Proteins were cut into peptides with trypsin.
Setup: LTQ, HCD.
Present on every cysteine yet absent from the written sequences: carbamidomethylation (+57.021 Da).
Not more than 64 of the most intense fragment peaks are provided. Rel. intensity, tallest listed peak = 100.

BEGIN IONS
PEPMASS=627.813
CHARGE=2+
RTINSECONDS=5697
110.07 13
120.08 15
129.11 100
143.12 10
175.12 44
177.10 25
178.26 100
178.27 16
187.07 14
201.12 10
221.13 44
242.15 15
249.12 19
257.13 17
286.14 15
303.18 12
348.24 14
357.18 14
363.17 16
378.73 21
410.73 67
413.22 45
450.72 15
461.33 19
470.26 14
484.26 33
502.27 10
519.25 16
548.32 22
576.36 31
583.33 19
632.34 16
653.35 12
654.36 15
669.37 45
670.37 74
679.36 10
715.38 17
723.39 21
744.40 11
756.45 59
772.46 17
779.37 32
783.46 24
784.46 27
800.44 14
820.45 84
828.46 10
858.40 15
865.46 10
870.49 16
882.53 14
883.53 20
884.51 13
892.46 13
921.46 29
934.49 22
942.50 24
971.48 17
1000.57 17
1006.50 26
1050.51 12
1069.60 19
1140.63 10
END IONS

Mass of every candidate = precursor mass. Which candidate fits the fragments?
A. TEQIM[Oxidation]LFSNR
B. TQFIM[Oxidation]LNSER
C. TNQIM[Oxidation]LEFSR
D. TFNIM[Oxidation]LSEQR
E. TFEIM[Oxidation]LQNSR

D fits best.

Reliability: very strong
Interpreted peaks: 175.12 y1, 221.13 a2, 779.37 y6, 1006.50 y8, 942.50 y8-CH4SO, 249.12 b2, 715.38 y6-CH4SO, 632.34 y5, 363.17 b3, 519.25 y4, 120.08 imm. F, 892.46 y7, 303.18 y2, 828.46 y7-CH4SO